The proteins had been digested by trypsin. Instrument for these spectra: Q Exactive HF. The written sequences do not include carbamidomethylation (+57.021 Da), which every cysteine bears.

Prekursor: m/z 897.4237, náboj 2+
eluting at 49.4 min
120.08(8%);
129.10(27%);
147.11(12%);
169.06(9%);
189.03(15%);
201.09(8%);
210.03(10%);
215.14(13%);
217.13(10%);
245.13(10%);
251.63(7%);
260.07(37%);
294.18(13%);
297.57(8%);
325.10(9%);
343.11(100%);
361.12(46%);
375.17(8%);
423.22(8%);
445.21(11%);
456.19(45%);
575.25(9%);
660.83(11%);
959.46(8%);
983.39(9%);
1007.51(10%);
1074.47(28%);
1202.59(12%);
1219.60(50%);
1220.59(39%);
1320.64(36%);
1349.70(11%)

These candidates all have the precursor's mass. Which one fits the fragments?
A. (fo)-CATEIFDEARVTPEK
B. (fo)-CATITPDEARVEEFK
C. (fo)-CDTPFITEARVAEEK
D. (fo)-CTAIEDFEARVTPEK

B, which is (fo)-CATITPDEARVEEFK. b and y ions with a match: 4 for A, 11 for B, 2 for C and 5 for D.

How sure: 90%
Fragment matches: 147.11 [y1], 294.18 [y2], 423.22 [y3], 1007.51 [y8], 1219.60 [y10], 1320.64 [y11], 660.83 [y11 2+], 189.03 [b1], 260.07 [b2], 361.12 [b3], 575.25 [b5], 129.10 [y1-H2O], 343.11 [b3-H2O], 456.19 [b4-H2O], 201.09 [int(EA)], 215.14 [int(TI)], 120.08 [imm F]